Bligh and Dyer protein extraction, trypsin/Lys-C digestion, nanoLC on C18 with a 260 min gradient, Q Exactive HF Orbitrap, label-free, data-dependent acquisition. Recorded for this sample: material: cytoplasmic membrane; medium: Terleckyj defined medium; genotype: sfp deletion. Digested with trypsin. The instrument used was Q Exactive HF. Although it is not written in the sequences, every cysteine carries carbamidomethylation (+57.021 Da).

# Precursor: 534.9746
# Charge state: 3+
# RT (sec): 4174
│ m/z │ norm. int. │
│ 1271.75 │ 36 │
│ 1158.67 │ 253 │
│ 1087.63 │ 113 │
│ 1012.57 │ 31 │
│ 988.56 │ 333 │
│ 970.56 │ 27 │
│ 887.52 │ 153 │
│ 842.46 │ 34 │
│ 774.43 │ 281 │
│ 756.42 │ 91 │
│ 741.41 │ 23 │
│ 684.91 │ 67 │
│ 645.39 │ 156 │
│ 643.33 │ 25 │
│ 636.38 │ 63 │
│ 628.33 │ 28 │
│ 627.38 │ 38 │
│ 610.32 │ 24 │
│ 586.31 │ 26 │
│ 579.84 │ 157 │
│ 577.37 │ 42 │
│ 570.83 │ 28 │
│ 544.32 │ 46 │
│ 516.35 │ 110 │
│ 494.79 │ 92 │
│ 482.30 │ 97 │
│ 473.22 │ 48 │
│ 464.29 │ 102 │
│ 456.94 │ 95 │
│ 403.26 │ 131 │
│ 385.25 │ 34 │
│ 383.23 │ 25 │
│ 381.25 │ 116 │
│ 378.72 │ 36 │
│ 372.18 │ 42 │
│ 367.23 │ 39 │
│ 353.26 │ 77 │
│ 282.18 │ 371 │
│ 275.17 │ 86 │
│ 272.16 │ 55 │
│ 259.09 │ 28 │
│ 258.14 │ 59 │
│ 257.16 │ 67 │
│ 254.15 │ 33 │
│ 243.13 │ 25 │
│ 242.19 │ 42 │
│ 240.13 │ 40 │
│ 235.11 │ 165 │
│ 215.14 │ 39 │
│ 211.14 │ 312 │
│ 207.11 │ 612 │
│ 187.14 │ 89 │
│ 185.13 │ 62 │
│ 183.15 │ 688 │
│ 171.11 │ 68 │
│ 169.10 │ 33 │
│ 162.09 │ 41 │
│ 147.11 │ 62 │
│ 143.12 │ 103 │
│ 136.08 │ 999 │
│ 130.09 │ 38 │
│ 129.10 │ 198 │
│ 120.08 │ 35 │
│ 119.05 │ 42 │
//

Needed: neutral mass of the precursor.
A neutral mass of 1601.902 Da follows from (m/z − 1.00728) × 3.

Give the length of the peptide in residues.
The peptide is 14 residues long.

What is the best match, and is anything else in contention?
#1 YAPIAVTIEELKQK: very high

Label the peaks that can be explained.
y1-H2O at 129.10; y1-NH3 at 130.09; Imm-Y at 136.08; int. AV-CO at 143.12; y1 at 147.11; int. AP at 169.10; int. AV at 171.11; int. PI-CO at 183.15; int. IA at 185.13; int. TI-CO at 187.14; a2 at 207.11; int. PI at 211.14; int. TI at 215.14; b2 at 235.11; int. LK at 242.19; int. IE at 243.13; int. AVT-H2O at 254.15; y2-H2O at 257.16; y2-NH3 at 258.14; int. EE at 259.09; int. AVT at 272.16; y2 at 275.17; int. API at 282.18; int. IEE at 372.18; y6-H2O++ at 378.72; int. PIAV at 381.25; y3 at 403.26; y12+++ at 456.94; int. TIEE at 473.22; int. PIAVT at 482.30; y8++ at 494.79; y4 at 516.35; y9++ at 544.32; y10-H2O++ at 570.83; y10++ at 579.84; y5-H2O at 627.38; y11++ at 636.38; y5 at 645.39; y12++ at 684.91; y6-H2O at 756.42; y6 at 774.43; y7 at 887.52; y8-H2O at 970.56; y8 at 988.56; y9 at 1087.63; y10 at 1158.67; y11 at 1271.75